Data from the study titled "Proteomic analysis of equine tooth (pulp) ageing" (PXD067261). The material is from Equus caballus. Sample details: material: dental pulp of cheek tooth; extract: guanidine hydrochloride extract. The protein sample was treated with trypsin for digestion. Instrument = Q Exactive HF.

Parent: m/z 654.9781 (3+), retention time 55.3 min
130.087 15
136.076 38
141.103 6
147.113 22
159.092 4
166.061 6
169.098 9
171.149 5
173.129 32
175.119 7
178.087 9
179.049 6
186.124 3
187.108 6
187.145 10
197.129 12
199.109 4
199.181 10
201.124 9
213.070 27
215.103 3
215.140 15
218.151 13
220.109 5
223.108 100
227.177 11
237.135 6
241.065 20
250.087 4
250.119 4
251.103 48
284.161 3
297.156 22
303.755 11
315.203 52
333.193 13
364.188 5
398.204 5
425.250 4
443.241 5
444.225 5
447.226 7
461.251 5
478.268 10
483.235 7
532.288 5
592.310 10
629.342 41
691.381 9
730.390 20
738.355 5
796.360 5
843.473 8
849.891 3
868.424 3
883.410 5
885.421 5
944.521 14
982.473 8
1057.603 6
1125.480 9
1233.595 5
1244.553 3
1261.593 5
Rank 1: C(pyrocam)PFPSRPENGFVNYPAK
Match probability: 0.75
Neutral mass: 1961.912 Da
What each peak is: 130.09: y1-17, 136.08: immonium Y, 147.11: y1, 201.12: y2-17, 213.07: a2, 218.15: y2, 241.07: b2, 315.20: y3, 478.27: y4, 592.31: y5, 691.38: y6, 1125.48: b10